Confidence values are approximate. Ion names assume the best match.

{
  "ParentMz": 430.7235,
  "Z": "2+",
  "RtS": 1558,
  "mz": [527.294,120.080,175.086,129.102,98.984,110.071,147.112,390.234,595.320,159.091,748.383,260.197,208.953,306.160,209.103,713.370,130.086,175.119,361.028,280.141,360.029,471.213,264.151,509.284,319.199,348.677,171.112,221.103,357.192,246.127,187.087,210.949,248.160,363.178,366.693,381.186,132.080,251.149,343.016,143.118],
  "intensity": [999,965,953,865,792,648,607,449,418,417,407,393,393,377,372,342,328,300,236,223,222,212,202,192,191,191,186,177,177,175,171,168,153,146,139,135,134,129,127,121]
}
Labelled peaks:
- 147.112: y1 +K
- 248.160: y2 +T
- 319.199: y3 +A
- 390.234: y4 +A
- 527.294: y5 +H
- 264.151: y5^2+
- 713.370: y6 +W
- 357.192: y6^2+
- 471.213: b3 +FWH
- 129.102: y1-18
- 130.086: y1-17
- 509.284: y5-18
- 348.677: y6-17^2+
- 306.160: a2
- 209.103: internal HA
- 280.141: internal HAA
- 381.186: internal HAAT
- 110.071: immonium H
- 120.080: immonium F
- 159.091: immonium W
Candidate: FWHAATK
Estimated confidence: very strong, 99%
Modifications: none
Molecular formula: C42H57N11O9
Calculated mass: 859.4341 Da
Precursor error: -1.9 ppm
Intensity explained: 58%
Source protein: Protein RER1 (RER1, O15258)
Residues: 121-127
Species: Homo sapiens
Neutral mass: 859.432 Da
Order taken from the database: none

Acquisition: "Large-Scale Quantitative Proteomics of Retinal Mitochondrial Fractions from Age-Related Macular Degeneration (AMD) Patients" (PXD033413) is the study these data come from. Sample organism: Homo sapiens. Sample conditions: material: retinal pigment epithelium, organelle-enriched fraction; clinical group: no AMD (Minnesota Grading System stage 1). Proteins were subjected to digestion with trypsin. The mass spectrometer was Orbitrap Fusion Lumos.